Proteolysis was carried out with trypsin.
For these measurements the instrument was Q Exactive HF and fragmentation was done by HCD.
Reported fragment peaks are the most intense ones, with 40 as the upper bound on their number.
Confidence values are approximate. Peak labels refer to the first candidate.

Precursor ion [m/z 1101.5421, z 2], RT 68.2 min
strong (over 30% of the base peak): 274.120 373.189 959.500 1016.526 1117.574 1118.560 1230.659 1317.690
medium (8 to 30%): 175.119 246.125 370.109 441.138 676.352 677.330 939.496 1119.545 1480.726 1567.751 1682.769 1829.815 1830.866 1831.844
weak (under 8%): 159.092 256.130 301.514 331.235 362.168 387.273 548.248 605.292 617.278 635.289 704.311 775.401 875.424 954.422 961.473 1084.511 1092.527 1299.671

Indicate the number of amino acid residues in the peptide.
Peptide length = 19 residues.

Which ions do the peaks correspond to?
175.119 (y1) | 387.273 (y3) | 676.352 (y5) | 959.500 (y8) | 1016.526 (y9) | 1117.574 (y10) | 1230.659 (y11) | 1317.690 (y12) | 274.120 (b2) | 373.189 (b3) | 635.289 (b5) | 1299.671 (y12-H2O) | 617.278 (b5-H2O) | 704.311 (b6-H2O) | 246.125 (a2) | 1092.527 (prec-H2O²⁺) | 256.130 (TGP internal) | 159.092 (immonium W)

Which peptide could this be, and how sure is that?
1) SWVFDSYSLTGPSVC[+57.0215]ELVR (confidence 0.99)

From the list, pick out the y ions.
y1, y3, y5, y8, y9, y10, y11 and y12.

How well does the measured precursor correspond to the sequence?
Since the calculated m/z is 1101.5304, the error works out to +10.6 ppm.

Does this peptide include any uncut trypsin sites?
Missed sites: 0.

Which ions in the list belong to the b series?
b2, b3 and b5.